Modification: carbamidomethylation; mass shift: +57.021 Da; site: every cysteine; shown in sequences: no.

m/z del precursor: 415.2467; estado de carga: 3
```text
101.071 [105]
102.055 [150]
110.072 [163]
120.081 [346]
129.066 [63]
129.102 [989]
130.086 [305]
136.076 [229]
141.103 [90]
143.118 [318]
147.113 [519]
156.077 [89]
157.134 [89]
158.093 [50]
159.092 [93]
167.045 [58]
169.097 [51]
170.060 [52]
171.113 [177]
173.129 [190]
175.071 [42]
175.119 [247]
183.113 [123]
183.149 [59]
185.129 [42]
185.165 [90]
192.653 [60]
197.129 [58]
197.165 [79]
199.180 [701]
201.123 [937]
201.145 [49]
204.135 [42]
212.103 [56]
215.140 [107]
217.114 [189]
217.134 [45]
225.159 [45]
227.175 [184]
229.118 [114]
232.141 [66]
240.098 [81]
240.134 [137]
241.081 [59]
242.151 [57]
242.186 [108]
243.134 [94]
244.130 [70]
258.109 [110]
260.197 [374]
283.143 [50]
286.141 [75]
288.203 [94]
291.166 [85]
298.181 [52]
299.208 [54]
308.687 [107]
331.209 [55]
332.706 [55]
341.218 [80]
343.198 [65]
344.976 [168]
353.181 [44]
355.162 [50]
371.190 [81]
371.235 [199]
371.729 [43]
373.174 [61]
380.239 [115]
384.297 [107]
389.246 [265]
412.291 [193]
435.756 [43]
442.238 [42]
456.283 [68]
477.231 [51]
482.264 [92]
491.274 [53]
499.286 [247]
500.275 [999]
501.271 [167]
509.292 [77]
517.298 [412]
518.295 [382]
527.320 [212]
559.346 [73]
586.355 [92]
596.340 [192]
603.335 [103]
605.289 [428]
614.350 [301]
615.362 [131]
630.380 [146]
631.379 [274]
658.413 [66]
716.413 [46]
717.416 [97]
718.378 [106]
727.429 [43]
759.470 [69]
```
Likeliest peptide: KLGIN[+0.9840]SLQELK
Certainty: 0.99
Also possible: nothing close
Modifications: deamidation on N5
Monoisotopic mass: 1242.7184 Da
Explained intensity: 40%
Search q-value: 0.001
From protein: Tumor protein D52 (TPD52, P55327)
Location: 110-120
Protein's organism: Homo sapiens
Precursor neutral mass: 1242.718 Da
Ions assigned: y4-NH3+ = 500.28; y1-H2O+ = 129.10; y1+ = 147.11; y4+ = 517.30; y2+ = 260.20; y1-NH3+ = 130.09; b6+ = 614.35; y4-H2O+ = 499.29; b5+ = 527.32; y3-H2O+ = 371.24; b4+ = 412.29; b6-H2O+ = 596.34; Imm-E = 102.06; y5+ = 630.38; b2+ = 242.19; a4+ = 384.30; Imm-Q = 101.07; y6+ = 717.42; a6+ = 586.36; b3-H2O++ = 141.10; internal-LQE = 371.19; internal-GIN[+0.9840] = 286.14; internal-GIN[+0.9840]S = 373.17; b3+ = 299.21; b2-NH3+ = 225.16; internal-LQE-H2O = 353.18; b7+ = 727.43

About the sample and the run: Species: Homo sapiens. The sample: material: brain tissue; clinical group: idiopathic Parkinson's disease. Peptides were generated by digestion with trypsin. MS instrument: Q Exactive HF | fragmentation: HCD.